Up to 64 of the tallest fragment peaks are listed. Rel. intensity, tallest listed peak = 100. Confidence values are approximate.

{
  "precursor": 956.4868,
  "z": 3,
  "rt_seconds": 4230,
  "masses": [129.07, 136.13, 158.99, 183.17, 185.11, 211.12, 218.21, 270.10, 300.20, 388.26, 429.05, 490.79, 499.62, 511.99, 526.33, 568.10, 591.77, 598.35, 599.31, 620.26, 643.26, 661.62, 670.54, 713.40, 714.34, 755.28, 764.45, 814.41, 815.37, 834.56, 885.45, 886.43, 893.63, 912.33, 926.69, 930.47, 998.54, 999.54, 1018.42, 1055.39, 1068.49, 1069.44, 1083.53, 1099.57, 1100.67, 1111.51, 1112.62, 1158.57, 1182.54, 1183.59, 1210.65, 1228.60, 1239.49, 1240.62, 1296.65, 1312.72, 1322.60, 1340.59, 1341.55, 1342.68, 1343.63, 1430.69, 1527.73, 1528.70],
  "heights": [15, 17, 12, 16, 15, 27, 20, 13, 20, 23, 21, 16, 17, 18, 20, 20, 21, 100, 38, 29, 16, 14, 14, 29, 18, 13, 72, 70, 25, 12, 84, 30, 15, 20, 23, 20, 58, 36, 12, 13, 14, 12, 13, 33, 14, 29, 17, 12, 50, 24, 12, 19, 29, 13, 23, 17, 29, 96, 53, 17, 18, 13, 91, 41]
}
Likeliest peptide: MGPPGRESVSLAGTPSDETLATDPLGLAK, probability 99%
Modifications: none | Monoisotopic mass: 2866.4382 Da | Matched intensity: 72% | Backbone bonds with an ion: 15 of 28 | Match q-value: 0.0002 | Protein's organism: Mus musculus | Measured neutral mass: 2866.439 Da
Peak labels:
598.35,y6
1340.59,b14
1527.73,y15
885.45,y9
764.45,y15 2+
814.41,y8
998.54,y10
1341.55,b14 13C
1182.54,b12
1528.70,y15 13C
599.31,y6 13C
999.54,y10 13C
1099.57,y11
886.43,y9 13C
620.26,b13 2+
713.40,y7
1239.49,b13
1322.60,b14-H2O
1111.51,b11
815.37,y8 13C
1183.59,b12 13C
388.26,y4
591.77,b12 2+
218.21,y2
1228.60,y12
1343.63,y13
499.62,b10 2+ or y10 2+
1112.62,b11 13C
129.07,y1-H2O
1100.67,y11 13C
1083.53,a11
1430.69,y14
1018.42,b21-H2O 2+
834.56,y17-H2O 2+
1210.65,y12-H2O

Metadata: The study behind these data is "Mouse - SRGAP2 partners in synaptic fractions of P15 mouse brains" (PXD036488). Source species: Mus musculus. Conditions of this sample: strain: Swiss; material: brain synaptic membrane fraction; time: postnatal day 15; extract: co-immunoprecipitation, on-bead tryptic digest. The peptides result from digestion with trypsin. Data were collected with HCD fragmentation on Orbitrap Fusion. Fragments were measured at unit resolution, so match them within 0.5 m/z.